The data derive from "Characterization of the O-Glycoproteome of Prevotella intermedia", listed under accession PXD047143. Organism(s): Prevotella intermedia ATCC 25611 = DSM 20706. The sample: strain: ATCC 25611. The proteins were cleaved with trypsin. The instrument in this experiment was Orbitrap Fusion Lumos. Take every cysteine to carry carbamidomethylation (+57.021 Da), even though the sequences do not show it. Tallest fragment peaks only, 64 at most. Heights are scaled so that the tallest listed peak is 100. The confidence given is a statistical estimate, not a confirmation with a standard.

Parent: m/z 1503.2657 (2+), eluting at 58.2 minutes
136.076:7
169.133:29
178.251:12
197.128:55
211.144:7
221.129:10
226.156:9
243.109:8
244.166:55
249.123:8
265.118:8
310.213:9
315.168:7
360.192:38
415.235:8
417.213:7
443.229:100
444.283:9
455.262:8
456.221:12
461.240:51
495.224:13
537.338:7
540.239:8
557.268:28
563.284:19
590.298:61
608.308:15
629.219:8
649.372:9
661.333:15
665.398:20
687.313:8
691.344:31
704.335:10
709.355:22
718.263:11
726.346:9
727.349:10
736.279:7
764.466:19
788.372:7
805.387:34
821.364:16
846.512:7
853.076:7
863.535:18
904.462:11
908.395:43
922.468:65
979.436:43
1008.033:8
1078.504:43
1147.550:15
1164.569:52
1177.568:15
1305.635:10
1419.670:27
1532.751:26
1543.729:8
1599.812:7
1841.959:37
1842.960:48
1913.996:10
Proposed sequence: [Delta:H(2)C(2)]-AVYTFTNVGNAPLVINQVVASCGCTVPK
Confidence in the match: 90%
Explained intensity: 80%
Measured neutral mass: 3004.517 Da
Peak labels:
136.076:7 (imm Y)
169.133:29 (a2)
178.251:12 (unassigned)
197.128:55 (b2)
211.144:7 (PL internal)
221.129:10 (TF-CO internal)
226.156:9 (y2-H2O)
243.109:8 (NQ internal)
244.166:55 (y2)
249.123:8 (TF internal)
265.118:8 (YT internal)
310.213:9 (PLV internal)
315.168:7 (TNV internal)
360.192:38 (b3)
415.235:8 (unassigned)
417.213:7 (unassigned)
443.229:100 (b4-H2O)
444.283:9 (y4)
455.262:8 (VINQ internal)
456.221:12 (unassigned)
461.240:51 (b4)
495.224:13 (unassigned)
537.338:7 (PLVIN internal)
540.239:8 (unassigned)
557.268:28 (unassigned)
563.284:19 (unassigned)
590.298:61 (b5-H2O)
608.308:15 (b5)
629.219:8 (unassigned)
649.372:9 (unassigned)
661.333:15 (y6)
665.398:20 (PLVINQ internal)
687.313:8 (unassigned)
691.344:31 (b6-H2O)
704.335:10 (unassigned)
709.355:22 (b6)
718.263:11 (unassigned)
726.346:9 (unassigned)
727.349:10 (unassigned)
736.279:7 (unassigned)
764.466:19 (unassigned)
788.372:7 (unassigned)
805.387:34 (b7-H2O)
821.364:16 (y7)
846.512:7 (unassigned)
853.076:7 (unassigned)
863.535:18 (unassigned)
904.462:11 (b8-H2O)
908.395:43 (y8)
922.468:65 (b8)
979.436:43 (y9)
1008.033:8 (unassigned)
1078.504:43 (y10)
1147.550:15 (b11-NH3)
1164.569:52 (b11)
1177.568:15 (y11)
1305.635:10 (y12)
1419.670:27 (y13)
1532.751:26 (y14)
1543.729:8 (unassigned)
1599.812:7 (unassigned)
1841.959:37 (y17)
1842.960:48 (y17 isotope)
1913.996:10 (unassigned)